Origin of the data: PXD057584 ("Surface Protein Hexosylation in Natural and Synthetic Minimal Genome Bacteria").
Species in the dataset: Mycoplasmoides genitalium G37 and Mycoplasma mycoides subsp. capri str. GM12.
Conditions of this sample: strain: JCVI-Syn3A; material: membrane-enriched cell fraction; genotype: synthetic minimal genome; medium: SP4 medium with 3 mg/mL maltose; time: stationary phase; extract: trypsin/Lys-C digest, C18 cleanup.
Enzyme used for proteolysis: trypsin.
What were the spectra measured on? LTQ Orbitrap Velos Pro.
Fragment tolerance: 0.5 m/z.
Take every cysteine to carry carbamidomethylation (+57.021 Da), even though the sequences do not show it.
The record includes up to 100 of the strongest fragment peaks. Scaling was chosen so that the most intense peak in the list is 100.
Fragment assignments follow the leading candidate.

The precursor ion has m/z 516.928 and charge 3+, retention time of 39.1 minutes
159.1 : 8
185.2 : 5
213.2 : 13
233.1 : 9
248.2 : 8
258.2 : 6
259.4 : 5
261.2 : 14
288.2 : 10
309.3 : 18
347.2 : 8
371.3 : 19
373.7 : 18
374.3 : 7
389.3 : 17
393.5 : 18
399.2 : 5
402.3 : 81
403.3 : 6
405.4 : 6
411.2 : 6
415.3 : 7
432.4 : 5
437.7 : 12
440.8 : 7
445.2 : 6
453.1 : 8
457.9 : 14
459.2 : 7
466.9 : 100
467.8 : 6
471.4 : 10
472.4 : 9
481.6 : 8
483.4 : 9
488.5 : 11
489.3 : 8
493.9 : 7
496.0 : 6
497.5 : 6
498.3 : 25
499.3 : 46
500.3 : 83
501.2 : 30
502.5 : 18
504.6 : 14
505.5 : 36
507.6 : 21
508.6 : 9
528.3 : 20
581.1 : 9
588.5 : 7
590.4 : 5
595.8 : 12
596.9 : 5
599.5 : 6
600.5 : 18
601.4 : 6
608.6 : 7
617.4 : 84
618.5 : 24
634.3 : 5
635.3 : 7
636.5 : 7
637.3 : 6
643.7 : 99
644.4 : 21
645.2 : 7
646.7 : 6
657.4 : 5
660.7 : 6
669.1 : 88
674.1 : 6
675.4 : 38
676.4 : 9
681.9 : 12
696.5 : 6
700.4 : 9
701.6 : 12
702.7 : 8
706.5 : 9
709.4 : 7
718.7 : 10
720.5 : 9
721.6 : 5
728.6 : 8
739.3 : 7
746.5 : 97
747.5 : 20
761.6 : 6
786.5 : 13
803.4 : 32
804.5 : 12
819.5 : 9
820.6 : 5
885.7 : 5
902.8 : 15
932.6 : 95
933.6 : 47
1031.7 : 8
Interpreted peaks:
- y3, 389.3
- y5, 617.4
- y5 2+, 309.3
- b2, 261.2
- b8, 932.6
- b8 2+, 466.9
- b10 2+, 581.1
- y3-H2O, 371.3
- b8-H2O 2+, 457.9
- a2, 233.1
- y5 isotope, 618.5
- b8 isotope, 933.6
Proposed sequence: [+42.0106]-MSPKDM[+15.9949]ALIDEIK (confidence 70%); else [+42.0106]-M[+15.9949]SPKDMALIDEIK (confidence 25%)
Neutral mass: 1547.762 Da